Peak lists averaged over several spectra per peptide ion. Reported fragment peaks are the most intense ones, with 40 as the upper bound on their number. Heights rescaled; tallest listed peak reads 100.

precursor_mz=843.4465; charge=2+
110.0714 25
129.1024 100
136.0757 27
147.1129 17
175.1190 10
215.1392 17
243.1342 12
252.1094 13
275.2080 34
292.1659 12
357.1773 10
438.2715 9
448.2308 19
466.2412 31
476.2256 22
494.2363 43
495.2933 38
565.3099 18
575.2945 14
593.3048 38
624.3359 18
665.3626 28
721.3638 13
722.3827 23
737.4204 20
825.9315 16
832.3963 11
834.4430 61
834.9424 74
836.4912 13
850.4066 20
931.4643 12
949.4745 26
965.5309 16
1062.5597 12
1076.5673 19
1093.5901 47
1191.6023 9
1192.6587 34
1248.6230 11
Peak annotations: y1 = 147.1129; y2 = 275.2080; y3 = 438.2715; y4 = 495.2933; y5 = 624.3359; y6 = 737.4204; y7 = 836.4912; y8 = 965.5309; y9 = 1093.5901; y10 = 1192.6587; y11^2 = 665.3626; y12^2 = 722.3827; b2 = 243.1342; b3 = 357.1773; b4 = 494.2363; b5 = 593.3048; b6 = 721.3638; b7 = 850.4066; b8 = 949.4745; b9 = 1062.5597; b10 = 1191.6023; b11 = 1248.6230; y1-18 = 129.1024; y9-17 = 1076.5673; b4-18 = 476.2256; b5-18 = 575.2945; b7-18 = 832.3963; b8-18 = 931.4643; a2 = 215.1392; a4 = 466.2412; a5 = 565.3099; prec-18^2 = 834.4430; internal NH = 252.1094; internal YK = 292.1659; imm. H = 110.0714; imm. Y = 136.0757; prec-18^2+i = 834.9424
Peptide candidates:
1. ELNHVQEVLEGYKK [0.99]
Share of listed intensity explained: 96%
Backbone bonds with an ion: 12 of 13

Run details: Sampled organism(s): Homo sapiens. Fragmentation used: HCD.